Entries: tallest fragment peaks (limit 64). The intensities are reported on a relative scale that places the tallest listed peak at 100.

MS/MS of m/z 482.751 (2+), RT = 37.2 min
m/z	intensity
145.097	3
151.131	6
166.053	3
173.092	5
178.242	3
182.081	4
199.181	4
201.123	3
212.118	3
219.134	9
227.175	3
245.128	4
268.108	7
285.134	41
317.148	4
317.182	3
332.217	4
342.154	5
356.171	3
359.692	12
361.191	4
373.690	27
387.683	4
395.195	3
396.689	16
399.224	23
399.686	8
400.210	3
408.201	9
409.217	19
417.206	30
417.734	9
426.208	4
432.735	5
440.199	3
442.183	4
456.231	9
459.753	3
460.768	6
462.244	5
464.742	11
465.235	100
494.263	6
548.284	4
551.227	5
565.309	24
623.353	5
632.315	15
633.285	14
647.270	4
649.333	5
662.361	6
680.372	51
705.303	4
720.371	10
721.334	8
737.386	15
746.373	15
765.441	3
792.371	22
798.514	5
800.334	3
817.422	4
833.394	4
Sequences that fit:
1. FPATGCQKL [strong, 95%]
Theoretical neutral mass: 963.4848 Da
Share of listed intensity explained: 10%
Species: Homo sapiens
Marked peaks:
mz,ion
548.284,y5
649.333,y6
720.371,y7
817.422,y8
409.217,y8^2
245.128,b2
705.303,b7
833.394,b8
400.210,y8-H2O^2
408.201,b8-H2O^2
Likely also present: FHGPGHISL [z=2] - y2 219.134, b2 285.134, y3 332.217, b3 342.154, y6 623.353, b6 633.285, y7 680.372, b7 746.373

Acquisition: The specimen is from Homo sapiens. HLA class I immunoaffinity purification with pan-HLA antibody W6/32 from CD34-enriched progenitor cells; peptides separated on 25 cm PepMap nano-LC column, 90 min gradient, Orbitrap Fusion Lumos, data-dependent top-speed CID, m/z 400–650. Conditions of this sample: material: CD34-enriched hematopoietic progenitor cells from mobilized blood; clinical group: benign (no hematological malignancy); extract: HLA class I peptides (W6/32 immunoaffinity); method: nano-LC-MS/MS, Orbitrap Fusion Lumos, CID, positive. Proteolytic digestion was not part of the sample preparation. Precursor fragmentation: CID.